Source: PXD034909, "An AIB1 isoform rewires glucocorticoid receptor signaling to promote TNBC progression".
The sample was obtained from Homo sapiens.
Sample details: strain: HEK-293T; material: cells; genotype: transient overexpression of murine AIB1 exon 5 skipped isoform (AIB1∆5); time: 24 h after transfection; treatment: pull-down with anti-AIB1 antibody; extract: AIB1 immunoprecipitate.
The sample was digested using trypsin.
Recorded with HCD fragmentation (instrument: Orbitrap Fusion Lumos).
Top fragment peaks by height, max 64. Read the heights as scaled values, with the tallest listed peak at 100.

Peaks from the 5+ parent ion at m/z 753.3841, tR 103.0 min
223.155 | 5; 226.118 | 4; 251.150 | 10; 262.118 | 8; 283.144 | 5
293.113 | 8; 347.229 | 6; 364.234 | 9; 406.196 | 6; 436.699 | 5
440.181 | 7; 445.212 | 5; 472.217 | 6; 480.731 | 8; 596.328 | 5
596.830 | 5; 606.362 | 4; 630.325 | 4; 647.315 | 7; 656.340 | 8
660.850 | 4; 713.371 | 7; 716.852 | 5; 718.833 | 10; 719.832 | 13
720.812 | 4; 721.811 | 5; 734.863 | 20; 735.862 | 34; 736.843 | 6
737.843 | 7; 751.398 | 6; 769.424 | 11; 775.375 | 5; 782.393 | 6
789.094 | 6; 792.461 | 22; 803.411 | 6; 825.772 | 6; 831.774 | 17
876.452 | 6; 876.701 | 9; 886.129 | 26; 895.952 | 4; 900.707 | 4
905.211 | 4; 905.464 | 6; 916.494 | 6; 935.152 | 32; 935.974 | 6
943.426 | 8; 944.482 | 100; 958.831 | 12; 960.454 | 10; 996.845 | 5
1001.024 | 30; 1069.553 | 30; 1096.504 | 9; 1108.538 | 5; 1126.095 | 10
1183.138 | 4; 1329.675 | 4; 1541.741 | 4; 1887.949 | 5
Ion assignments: y3 +SLK 347.229, y7 792.461, y10++ +QRN[Deamidated] 596.328, y11++ +E 660.850, y13++ +NE 782.393, y15++ +NL 895.952, y16 +P 1887.949, y16++ 944.482, y17++ +L 1001.024, y18++ +H 1069.553, y18+++ 713.371, y19++ +L 1126.095, y21+++ +EI 831.774, y22+++ +Y 886.129, y23+++ +F 935.152, y24+++ +A 958.831, y25+++ +N 996.845, b2 +FN 262.118, b5 +KEQ 647.315, b6 +Q 775.375, b7++ +N 445.212, b8 +A 960.454, b8++ 480.731, y12-NH3++ 716.852, y16-NH3++ 935.974, b7-NH3++ 436.699, b8-NH3 943.426, b8-NH3++ 472.217, int(LH-CO) 223.155, int(LH) 251.150, int(YE) 293.113, int(ILH) 364.234, int(YEI) 406.196, int(FYE) 440.181, y10++ 13C 596.830
Top hit: FNKEQQNAFYEILHLPNLNEEQRN[Deamidated]GFIQSLK [highly likely]
PTMs: deamidation on N24 | Theoretical neutral mass: 3761.8802 Da | Precursor mass error: +1.0 ppm | Intensity explained: 67% | Backbone bonds with an ion: 17 of 30 | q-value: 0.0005 | From protein: Immunoglobulin G-binding protein A (spa, P38507) | Position in protein: 216-246 | Neutral mass: 3761.884 Da